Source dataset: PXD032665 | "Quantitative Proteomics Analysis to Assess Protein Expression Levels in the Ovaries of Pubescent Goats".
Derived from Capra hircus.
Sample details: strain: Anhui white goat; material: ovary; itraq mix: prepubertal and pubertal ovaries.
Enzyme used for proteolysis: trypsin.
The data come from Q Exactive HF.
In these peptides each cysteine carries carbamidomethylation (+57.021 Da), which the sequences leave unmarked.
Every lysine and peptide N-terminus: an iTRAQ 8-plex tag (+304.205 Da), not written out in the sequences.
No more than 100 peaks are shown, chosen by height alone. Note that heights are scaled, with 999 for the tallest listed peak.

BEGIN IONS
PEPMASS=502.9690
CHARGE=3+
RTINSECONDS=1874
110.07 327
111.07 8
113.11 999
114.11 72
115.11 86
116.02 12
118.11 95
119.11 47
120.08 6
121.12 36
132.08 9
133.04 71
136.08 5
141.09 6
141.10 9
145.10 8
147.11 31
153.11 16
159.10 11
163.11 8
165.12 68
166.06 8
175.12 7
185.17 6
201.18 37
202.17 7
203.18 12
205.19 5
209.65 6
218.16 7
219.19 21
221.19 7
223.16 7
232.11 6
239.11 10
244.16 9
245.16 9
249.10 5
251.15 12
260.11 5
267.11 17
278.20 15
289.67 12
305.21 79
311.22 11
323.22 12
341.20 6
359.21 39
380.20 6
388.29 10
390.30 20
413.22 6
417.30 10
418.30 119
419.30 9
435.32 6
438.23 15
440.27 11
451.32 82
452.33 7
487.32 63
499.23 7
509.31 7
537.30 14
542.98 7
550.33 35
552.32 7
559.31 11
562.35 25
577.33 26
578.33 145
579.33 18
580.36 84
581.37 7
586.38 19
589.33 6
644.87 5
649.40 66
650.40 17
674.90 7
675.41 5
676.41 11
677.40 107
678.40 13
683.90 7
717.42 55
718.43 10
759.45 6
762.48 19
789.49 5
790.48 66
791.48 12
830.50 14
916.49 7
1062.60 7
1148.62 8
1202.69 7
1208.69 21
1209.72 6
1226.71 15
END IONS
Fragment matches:
immonium H	110.07
immonium H M+1	111.07
reporter ion	113.11
reporter ion	114.11
reporter ion	115.11
reporter ion	118.11
reporter ion	119.11
reporter ion	121.12
immonium C(cam)	133.04
LH-CO internal	223.16
HE-CO internal	239.11
HE-H2O internal	249.10
LH internal	251.15
HE internal	267.11
whole tag	305.21
y3 2+	359.21
a1	390.30
b1	418.30
b1 M+1	419.30
y1	451.32
a2	550.33
y2-H2O	562.35
b2	578.33
b2 M+1	579.33
y2	580.36
y2 M+1	581.37
a3	649.40
b3	677.40
b3 M+1	678.40
y3	717.42
y3 M+1	718.43
a4	762.48
b4	790.48
b4 M+1	791.48
y4	830.50
Candidates:
  LCVLHEK: near certain
Elemental formula: C53[13C]14H115N17[15N]2O17S
Cleavages seen: 6 of 6
Measured neutral mass: 1505.885 Da